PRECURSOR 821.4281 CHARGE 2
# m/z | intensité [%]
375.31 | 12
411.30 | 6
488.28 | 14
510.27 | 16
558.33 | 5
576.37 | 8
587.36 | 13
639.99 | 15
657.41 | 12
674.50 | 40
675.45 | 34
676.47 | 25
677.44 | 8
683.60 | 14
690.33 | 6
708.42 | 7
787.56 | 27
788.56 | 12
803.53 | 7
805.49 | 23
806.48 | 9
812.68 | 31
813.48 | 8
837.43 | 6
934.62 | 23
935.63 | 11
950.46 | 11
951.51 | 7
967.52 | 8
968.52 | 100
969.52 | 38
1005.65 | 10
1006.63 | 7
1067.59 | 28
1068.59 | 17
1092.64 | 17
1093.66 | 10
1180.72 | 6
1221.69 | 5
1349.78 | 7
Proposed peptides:
* FGTDESAFLSVLSIR, 99%
Mods: none | Chemical formula: C74H116N18O24 | Mass error: +0.4 ppm | Intensity explained: 63% | Backbone bonds with an ion: 9 of 14 | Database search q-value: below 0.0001 | Precursor neutral mass: 1640.842 Da
Annotation:
ion	m/z
y_3	375.31
y_4	488.28
y_5	587.36
y_6-NH3	657.41
y_6	674.50
b_7-H2O	690.33
b_7	708.42
y_7	787.56
y_7 13C	788.56
parent-H2O++	812.68
b_8-H2O	837.43
y_8	934.62
y_8 13C	935.63
b_9-H2O	950.46
b_9-H2O 13C	951.51
b_9	968.52
b_9 13C	969.52
y_9	1005.65
y_9 13C	1006.63
y_10	1092.64
y_10 13C	1093.66
y_11	1221.69

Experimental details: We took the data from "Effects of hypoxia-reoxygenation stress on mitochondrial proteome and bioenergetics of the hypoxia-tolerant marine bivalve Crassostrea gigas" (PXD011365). Sample from Magallana gigas. Sample details: material: gill mitochondria; extract: phosphoprotein-enriched mitochondrial proteins. The peptides result from digestion with trypsin. The experiment used CID for fragmentation. Fragments were measured at unit resolution, so match them within 0.5 m/z.